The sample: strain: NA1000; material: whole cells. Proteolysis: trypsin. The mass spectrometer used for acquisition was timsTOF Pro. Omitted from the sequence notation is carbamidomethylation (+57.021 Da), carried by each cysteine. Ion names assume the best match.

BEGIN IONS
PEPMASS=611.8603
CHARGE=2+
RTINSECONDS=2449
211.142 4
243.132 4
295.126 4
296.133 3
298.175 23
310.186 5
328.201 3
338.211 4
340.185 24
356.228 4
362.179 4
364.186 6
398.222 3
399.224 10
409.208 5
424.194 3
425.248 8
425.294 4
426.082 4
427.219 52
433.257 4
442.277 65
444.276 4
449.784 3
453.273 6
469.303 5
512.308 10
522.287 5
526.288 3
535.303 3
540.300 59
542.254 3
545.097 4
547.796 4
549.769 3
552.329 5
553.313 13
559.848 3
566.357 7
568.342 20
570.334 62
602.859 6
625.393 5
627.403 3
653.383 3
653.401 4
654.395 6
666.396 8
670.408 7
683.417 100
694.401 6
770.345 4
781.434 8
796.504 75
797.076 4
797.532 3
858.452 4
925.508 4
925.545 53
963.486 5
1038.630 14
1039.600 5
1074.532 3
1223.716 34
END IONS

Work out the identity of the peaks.
y4 442.277
y5 +Q 570.334
y6 +L 683.417
y7 +I 796.504
y8 +E 925.545
y9 +L 1038.630
y10^2 +P 568.342
b3 +SPL 298.175
b4 +E 427.219
b5 +I 540.300
b6 +L 653.383
b7 +Q 781.434
y3-NH3 328.201
y4-NH3 425.248
y5-NH3 553.313
y6-NH3 666.396
b4-H2O 409.208
b5-H2O 522.287
a4 399.224
a5 512.308
a6 625.393
parent-H2O^2 602.859
int(PL) 211.142
int(LE) 243.132
int(PLE) 340.185
int(PLEI) 453.273
int(LEIL) 469.303
int(PLEIL) 566.357

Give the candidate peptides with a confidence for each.
SPLEILQPLGR (confidence 99%)

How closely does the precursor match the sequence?
Error in ppm: -1.7 (calculated m/z 611.8613).

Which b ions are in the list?
b3, b4, b5, b6 and b7.